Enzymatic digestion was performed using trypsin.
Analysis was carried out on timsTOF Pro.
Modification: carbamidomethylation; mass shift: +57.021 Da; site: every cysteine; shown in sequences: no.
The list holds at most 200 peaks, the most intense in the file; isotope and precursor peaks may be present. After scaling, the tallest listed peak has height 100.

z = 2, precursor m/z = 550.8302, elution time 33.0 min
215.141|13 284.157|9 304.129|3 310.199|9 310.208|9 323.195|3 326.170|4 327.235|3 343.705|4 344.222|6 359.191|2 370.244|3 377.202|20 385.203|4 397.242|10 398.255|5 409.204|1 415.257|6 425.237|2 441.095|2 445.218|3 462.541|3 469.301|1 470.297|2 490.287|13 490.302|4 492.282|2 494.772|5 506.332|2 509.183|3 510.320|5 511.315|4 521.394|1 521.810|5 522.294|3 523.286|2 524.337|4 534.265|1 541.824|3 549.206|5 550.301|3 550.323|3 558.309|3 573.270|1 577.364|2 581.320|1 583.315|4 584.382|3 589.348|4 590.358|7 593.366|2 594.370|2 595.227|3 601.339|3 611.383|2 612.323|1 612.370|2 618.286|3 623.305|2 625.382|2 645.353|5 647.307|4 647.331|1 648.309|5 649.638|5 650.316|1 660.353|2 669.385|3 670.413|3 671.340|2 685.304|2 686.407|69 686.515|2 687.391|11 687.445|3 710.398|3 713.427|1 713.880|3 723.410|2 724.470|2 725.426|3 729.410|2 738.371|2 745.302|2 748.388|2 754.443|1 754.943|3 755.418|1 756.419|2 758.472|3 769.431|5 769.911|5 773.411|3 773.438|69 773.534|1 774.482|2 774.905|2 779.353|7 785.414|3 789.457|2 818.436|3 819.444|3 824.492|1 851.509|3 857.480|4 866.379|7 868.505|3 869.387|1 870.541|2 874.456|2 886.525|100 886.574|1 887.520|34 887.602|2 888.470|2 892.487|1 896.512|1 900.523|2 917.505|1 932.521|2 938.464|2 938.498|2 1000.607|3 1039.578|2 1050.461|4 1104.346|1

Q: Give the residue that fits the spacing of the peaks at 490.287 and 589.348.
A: Here the gap is 99.061, a match for valine (V) with its residue mass of 99.068.

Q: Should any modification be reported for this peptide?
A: None.

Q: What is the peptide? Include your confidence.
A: TILSPVITEK (prob. 0.99)

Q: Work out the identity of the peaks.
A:
377.202 → y3+
490.287 → y4+
589.348 → y5+
686.407 → y6+
343.705 → y6++
773.438 → y7+
886.525 → y8+
215.141 → b2+
415.257 → b4+
611.383 → b6+
724.470 → b7+
359.191 → y3-H2O+
669.385 → y6-NH3+
755.418 → y7-H2O+
756.419 → y7-NH3+
868.505 → y8-H2O+
310.208 → b3-H2O+
397.242 → b4-H2O+
593.366 → b6-H2O+
541.824 → precursor-H2O++

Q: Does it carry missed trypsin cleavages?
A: No site was missed.

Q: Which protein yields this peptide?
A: Large ribosomal subunit protein uL23 (rplW, B8H4D6), residues 10 to 19.